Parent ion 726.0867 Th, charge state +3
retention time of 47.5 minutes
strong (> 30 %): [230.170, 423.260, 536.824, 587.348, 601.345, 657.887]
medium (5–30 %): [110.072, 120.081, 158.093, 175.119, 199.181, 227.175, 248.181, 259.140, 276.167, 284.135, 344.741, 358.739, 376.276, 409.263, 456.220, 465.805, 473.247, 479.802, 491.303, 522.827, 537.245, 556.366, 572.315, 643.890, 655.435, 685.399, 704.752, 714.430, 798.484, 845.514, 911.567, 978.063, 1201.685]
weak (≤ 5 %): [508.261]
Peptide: [TMT6plex]-K[TMT6plex]EEINEIILVGGM[Oxidation]TR (99%)
Modifications: a TMT 6/10/11-plex tag on the N-terminus, a TMT 6/10/11-plex tag on K1 and oxidation on M13; Chemical formula: C89[13C]8H168N22[15N]2O29S; Error: +2.0 ppm; Share of listed intensity explained: 71%; Bond coverage: 10 of 14; From protein: Heat shock protein hsp70 homologue Pfhsp70-3 (pfhsp70-3, Q9GUX1); Protein positions: 350-364; Taxon: Plasmodium falciparum; Measured neutral mass: 2175.238 Da
Peak annotations: 601.345 = b6²⁺; 536.824 = b5²⁺; 230.170 = cleaved tag; 657.887 = b7²⁺; 423.260 = b3²⁺; 685.399 = y7-CH4SO; 798.484 = y8-CH4SO; 572.315 = y6-CH4SO; 473.247 = y5-CH4SO; 175.119 = y1; 714.430 = b8²⁺; 358.739 = b2²⁺; 479.802 = b4²⁺; 259.140 = y2-NH3; 911.567 = y9-CH4SO; 276.167 = y2; 1201.685 = b6; 158.093 = y1-NH3; 227.175 = internal II; 704.752 = p-CH4SO³⁺; 845.514 = b3; 537.245 = y5; 199.181 = internal II-CO

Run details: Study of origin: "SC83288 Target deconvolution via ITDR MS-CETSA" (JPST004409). Organism(s): Plasmodium falciparum. Sample conditions: run type: fraction series; material: live cells; treatment: SC83288 dose series and vehicle (DMSO); thermal challenge temperature: 37 °C; TMT channels: 10-point SC83288 concentration range and DMSO; fraction: 8. Proteins were digested with trypsin. Measured on Q Exactive (HCD).